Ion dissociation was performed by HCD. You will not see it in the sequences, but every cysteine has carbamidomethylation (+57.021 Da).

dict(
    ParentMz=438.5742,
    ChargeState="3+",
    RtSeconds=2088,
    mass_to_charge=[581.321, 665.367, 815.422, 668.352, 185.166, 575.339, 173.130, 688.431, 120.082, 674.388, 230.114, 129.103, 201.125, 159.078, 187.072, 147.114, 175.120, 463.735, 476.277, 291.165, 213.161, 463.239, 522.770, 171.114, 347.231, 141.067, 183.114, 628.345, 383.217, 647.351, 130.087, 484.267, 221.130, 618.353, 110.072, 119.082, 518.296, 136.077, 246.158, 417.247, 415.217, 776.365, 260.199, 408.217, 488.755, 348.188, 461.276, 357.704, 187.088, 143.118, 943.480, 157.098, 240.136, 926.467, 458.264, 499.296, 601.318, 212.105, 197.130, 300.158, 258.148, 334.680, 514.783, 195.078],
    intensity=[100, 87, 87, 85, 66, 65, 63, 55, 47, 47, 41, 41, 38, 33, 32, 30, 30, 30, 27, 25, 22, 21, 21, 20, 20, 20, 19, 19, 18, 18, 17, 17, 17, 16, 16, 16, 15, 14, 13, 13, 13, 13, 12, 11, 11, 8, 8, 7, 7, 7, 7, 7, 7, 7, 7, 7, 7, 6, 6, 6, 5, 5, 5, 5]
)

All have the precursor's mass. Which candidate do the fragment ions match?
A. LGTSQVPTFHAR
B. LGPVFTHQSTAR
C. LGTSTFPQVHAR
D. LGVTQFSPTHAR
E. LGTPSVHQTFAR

Option D: LGVTQFSPTHAR. Number of matched b and y ions: 4 for A, 3 for B, 4 for C, 14 for D and 3 for E.

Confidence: 0.99
Annotation: y5 (581.321) | y7 (815.422) | y6 (668.352) | immonium F (120.082) | y1 (175.120) | y8-NH3²⁺ (463.735) | y5²⁺ (291.165) | y8-H2O²⁺ (463.239) | y9²⁺ (522.770) | b2 (171.114) | b6-H2O (628.345) | y3 (383.217) | y4 (484.267) | immonium H (110.072) | y2 (246.158) | y7²⁺ (408.217) | a2 (143.118) | y8 (943.480) | internal GVT-H2O (240.136) | b5 (499.296) | internal GVT (258.148) | y6²⁺ (334.680)